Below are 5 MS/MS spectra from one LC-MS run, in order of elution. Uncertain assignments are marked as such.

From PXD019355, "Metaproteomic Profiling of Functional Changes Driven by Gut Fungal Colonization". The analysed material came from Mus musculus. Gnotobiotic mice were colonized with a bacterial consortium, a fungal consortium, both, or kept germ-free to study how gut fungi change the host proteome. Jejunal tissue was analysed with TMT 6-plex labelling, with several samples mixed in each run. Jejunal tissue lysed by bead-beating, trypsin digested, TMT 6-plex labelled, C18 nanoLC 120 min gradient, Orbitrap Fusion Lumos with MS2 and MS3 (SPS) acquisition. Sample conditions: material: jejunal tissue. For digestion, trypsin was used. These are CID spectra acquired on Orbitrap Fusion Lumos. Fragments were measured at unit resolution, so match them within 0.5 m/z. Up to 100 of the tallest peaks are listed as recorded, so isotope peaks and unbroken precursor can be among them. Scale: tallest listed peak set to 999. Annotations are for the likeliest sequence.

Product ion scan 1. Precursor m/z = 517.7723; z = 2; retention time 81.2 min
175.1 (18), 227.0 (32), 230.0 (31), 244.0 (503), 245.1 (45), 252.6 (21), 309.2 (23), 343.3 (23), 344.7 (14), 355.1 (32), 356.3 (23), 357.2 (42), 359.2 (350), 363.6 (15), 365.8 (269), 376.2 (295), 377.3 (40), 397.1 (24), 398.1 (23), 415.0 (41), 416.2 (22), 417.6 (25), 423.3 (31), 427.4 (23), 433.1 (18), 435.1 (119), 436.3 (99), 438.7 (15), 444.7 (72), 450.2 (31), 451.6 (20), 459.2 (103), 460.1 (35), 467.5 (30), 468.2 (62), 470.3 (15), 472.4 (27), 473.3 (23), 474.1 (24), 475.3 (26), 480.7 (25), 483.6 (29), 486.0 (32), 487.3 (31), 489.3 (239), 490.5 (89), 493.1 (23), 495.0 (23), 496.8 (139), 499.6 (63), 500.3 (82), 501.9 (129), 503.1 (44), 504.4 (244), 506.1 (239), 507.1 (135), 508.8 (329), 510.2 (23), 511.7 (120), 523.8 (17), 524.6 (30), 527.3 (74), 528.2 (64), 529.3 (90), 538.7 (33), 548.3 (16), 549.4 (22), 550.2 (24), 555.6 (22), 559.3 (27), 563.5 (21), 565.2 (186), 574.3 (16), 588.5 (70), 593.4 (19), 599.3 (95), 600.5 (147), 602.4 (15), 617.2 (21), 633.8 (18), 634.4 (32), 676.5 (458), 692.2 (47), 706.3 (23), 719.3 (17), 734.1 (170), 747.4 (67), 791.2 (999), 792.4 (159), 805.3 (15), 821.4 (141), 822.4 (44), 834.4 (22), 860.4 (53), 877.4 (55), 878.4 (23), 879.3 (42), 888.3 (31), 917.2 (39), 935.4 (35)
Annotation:
244.0	y_2 +PQ
529.3	y_5 +GID
506.1	b_2 +[+229.1629]-EF
791.2	b_5 +GID
888.3	b_6 +P
359.2	y_3 or b_1
676.5	y_6 or b_4
508.8	precursor-H2O^2
792.4	b_5 iso1
Shortlist:
- [+229.1629]-EFGIDPQ 0.90
Precursor error: +1.7 ppm
Intensity explained: 38%

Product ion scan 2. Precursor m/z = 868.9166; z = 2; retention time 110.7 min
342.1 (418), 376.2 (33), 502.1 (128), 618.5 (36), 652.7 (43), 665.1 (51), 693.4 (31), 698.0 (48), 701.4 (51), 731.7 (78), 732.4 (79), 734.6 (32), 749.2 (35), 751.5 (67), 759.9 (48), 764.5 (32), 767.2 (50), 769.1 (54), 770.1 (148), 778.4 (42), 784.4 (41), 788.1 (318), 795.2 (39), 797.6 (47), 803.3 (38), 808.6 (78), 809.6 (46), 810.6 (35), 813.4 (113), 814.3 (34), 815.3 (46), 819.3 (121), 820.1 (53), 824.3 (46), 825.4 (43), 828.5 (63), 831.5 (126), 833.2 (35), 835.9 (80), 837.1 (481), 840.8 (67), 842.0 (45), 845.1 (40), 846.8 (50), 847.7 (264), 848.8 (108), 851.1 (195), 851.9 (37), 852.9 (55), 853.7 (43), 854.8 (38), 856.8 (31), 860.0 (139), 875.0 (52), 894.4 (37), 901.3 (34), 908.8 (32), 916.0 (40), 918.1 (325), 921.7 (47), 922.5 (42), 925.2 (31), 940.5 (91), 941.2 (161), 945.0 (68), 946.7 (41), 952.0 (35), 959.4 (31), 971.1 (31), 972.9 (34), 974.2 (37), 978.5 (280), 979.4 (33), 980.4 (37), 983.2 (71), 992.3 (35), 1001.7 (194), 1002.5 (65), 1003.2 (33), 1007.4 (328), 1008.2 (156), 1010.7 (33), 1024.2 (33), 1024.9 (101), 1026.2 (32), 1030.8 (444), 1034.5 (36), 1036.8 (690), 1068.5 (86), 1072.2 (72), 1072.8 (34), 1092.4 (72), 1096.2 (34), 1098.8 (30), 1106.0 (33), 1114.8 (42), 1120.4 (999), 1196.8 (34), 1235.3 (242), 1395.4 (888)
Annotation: none
Shortlist: no peptide assigned

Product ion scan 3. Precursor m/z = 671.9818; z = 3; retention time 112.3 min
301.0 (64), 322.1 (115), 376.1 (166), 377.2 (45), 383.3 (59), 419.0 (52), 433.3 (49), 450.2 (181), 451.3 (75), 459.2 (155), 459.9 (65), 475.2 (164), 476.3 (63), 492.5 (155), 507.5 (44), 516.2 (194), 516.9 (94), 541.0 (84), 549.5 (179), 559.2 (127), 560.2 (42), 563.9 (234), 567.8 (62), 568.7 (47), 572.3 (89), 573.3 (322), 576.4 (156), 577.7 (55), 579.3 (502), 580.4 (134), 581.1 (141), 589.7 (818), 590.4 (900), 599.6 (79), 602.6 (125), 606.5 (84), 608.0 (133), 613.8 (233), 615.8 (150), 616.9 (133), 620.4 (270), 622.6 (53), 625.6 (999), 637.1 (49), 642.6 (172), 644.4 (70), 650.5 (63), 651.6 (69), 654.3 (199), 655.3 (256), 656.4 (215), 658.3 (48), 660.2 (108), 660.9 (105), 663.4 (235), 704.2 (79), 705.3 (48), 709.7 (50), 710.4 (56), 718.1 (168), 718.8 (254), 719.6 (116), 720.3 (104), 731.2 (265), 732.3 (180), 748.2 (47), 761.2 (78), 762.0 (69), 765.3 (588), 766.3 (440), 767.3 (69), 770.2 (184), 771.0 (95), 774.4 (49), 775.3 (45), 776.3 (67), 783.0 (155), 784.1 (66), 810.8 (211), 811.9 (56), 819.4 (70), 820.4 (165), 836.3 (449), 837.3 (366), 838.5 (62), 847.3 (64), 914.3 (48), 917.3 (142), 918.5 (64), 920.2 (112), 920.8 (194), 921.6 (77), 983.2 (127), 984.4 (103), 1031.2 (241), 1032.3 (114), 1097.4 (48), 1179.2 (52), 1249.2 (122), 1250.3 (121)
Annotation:
322.1	y_2 +FR
450.2	y_3 +Q
579.3	y_4 +E
765.3	y_5 +W
383.3	y_5^2
836.3	y_6 +A
1097.4	y_8 +NF
731.2	b_5
917.3	b_6 +W
516.2	b_7^2 +N
589.7	b_8^2 +F
625.6	b_9^2 +A
783.0	b_11^2 +WE
920.8	b_13^2 +QF
451.3	y_3 iso1
580.4	y_4 iso1
Shortlist:
- [+229.1629]-GGEEEWNFAWEQFR 0.99
Precursor error: +0.8 ppm
Intensity explained: 31%

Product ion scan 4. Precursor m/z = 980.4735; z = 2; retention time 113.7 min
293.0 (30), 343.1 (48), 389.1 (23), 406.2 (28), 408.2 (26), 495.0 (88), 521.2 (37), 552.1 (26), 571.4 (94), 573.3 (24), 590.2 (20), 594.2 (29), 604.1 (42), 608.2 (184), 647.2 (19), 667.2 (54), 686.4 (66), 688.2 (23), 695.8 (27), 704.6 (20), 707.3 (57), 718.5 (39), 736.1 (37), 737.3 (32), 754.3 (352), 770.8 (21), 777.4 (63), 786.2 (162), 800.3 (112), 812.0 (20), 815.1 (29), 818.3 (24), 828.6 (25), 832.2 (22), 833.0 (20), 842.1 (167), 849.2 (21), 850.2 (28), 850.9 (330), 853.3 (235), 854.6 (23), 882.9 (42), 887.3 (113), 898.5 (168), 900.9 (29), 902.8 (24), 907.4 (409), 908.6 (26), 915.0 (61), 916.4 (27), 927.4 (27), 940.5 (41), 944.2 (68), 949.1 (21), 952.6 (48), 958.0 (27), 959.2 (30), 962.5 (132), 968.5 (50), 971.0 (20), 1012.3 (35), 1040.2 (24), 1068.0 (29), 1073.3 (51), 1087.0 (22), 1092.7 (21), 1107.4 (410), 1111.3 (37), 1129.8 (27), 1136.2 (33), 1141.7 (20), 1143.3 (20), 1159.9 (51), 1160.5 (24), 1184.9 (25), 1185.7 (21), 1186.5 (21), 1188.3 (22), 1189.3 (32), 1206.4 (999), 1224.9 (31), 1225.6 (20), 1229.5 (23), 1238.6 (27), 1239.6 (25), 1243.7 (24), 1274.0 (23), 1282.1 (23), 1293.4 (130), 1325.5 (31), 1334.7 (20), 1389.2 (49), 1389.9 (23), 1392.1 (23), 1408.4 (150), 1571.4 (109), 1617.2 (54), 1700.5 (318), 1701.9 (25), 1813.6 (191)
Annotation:
389.1	y_3 +ELQ
552.1	y_4 +Y
667.2	y_5 +D
754.3	y_6 +S
853.3	y_7 +V
1073.3	y_9 +GY
343.1	b_1 +[+229.1629]-I
571.4	b_3 +DI
686.4	b_4 +D
800.3	b_5 +N
887.3	b_6 +S
944.2	b_7 +G
1107.4	b_8 +Y
1206.4	b_9 +V
1293.4	b_10 +S
1408.4	b_11 +D
1571.4	b_12 +Y
1700.5	b_13 +E
1813.6	b_14 +L
736.1	y_6-H2O
1143.3	y_10-NH3
927.4	b_7-NH3
1188.3	b_9-H2O
1189.3	b_9-NH3
Shortlist:
- [+229.1629]-IDIDNSGYVSDYELQ 0.99
Precursor error: +0.6 ppm
Intensity explained: 50%

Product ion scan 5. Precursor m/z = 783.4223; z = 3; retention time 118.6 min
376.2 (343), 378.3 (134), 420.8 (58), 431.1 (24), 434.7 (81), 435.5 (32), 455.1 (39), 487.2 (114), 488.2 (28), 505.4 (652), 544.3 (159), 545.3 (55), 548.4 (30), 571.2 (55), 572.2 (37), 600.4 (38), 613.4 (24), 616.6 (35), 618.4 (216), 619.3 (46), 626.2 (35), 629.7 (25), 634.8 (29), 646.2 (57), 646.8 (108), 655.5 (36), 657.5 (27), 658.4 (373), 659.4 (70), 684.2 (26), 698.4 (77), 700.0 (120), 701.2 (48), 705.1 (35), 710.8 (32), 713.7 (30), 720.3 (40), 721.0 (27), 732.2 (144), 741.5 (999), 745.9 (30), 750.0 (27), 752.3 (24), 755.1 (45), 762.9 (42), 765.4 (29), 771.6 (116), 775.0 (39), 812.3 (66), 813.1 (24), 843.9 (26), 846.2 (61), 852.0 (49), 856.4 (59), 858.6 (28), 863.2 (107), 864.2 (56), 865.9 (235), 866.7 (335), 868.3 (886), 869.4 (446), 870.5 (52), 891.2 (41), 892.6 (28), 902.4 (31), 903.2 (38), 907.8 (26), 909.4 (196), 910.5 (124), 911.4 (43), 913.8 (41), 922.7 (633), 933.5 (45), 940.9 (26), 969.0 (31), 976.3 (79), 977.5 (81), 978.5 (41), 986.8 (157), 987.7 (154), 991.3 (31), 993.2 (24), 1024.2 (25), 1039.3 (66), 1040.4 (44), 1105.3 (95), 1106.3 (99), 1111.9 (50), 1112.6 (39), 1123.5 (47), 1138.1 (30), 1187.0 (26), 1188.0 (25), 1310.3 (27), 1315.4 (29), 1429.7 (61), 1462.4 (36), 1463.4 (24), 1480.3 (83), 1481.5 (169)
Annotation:
376.2	y_1 +K[+229.1629]
505.4	y_2 +E
618.4	y_3 +L
544.3	b_3 +[+229.1629]-NSI
658.4	b_4 +N
378.3	b_5^2 +P
868.3	b_6 +L
434.7	b_6^2
1123.5	b_9 +PGT
865.9	b_13^2
922.7	b_14^2 +L
986.8	b_15^2 +E
487.2	y_2-H2O
600.4	y_3-H2O
646.8	b_10-H2O^2 or b_10-NH3^2
732.2	y_10-H2O^2 or y_10-NH3^2
545.3	b_3 iso1
619.3	y_3 iso1
659.4	b_4 iso1
869.4	b_6 iso1
Shortlist:
- [+229.1629]-NSINPLPGTWEEYLEK[+229.1629] 0.99
Precursor error: -0.6 ppm
Intensity explained: 49%